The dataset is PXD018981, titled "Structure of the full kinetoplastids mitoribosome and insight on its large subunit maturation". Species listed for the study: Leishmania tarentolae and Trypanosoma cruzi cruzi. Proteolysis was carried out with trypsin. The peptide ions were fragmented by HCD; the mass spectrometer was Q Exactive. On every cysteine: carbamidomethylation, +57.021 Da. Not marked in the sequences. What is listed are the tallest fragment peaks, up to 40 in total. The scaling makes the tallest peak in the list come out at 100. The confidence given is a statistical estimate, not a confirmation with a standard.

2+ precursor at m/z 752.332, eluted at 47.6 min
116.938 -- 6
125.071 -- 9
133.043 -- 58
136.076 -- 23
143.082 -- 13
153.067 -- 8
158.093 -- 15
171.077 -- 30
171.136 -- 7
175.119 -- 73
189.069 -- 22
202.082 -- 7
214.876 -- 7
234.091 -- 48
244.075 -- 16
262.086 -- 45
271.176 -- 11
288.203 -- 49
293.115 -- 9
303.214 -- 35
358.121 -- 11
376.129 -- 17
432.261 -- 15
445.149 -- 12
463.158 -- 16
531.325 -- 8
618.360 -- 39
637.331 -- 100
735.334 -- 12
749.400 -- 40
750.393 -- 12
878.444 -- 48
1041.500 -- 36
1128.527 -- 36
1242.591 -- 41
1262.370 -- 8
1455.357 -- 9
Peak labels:
y1: 175.119
y2: 303.214
y3: 432.261
y4: 531.325
y5: 618.360
y6: 749.400
y7: 878.444
y8: 1041.500
y9: 1128.527
y10: 1242.591
b2: 262.086
b3: 376.129
b4: 463.158
y1-NH3: 158.093
b2-H2O: 244.075
b3-H2O: 358.121
b4-H2O: 445.149
a1: 133.043
a2: 234.091
internal-NS: 202.082
internal-YE: 293.115
imm Y: 136.076
Sequence: CTNSYEMSVEKR
Estimated confidence: 99%
Also possible: none
Monoisotopic mass: 1502.6494 Da
Intensity explained: 68%
Cleavages seen: 10 of 11
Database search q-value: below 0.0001
Protein match: Treble clef zinc finger domain-containing protein (LtaPh_3431800, A0A640KTN6)
Residues: 135-146
Taxon: Leishmania tarentolae
Neutral mass: 1502.649 Da
Order not fixed by the main ion series: C1-T2